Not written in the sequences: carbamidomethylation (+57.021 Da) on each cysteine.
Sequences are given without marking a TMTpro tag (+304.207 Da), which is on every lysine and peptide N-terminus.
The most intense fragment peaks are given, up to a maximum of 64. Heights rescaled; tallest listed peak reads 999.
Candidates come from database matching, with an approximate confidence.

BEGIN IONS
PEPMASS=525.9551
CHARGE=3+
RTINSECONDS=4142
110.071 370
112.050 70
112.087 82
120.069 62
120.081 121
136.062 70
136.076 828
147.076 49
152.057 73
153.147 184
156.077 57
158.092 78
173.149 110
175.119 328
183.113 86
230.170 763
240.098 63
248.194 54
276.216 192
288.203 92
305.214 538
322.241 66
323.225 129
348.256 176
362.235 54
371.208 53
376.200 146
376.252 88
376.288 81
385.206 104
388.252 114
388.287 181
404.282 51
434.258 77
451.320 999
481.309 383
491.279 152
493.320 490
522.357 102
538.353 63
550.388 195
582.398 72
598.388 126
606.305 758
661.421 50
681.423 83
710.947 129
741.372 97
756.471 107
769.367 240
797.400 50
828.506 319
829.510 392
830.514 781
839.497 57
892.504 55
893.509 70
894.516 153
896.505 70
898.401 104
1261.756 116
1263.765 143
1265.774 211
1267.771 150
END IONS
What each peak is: 451.32 (y1); 136.08 (Y immonium); 606.31 (b3); 305.21 (intact tag); 769.37 (b4); 550.39 (y2); 348.26 (a1); 491.28 (b2); 741.37 (a4); 376.25 (b1); 661.42 (y3-17)
Best candidate: ADDYEQVK
P(correct): 99%
Not ruled out: none
Modified residues: only the fixed ones; Molecular formula: C57[13C]14H112N12[15N]4O23; Precursor error: -0.2 ppm; Intensity explained: 33%; Bond coverage: 6 of 7; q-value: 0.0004; Protein: V-type proton ATPase subunit d 1 (ATP6V0D1, P61421); Protein positions: 258-265; Organism: Homo sapiens; Stretches of unproven order: E5-Q6

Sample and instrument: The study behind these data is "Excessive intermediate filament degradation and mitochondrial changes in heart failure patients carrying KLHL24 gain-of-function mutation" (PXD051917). Sample: Homo sapiens. The protein sample was treated with trypsin for digestion. MS instrument: Orbitrap Exploris 480 | fragmentation: HCD.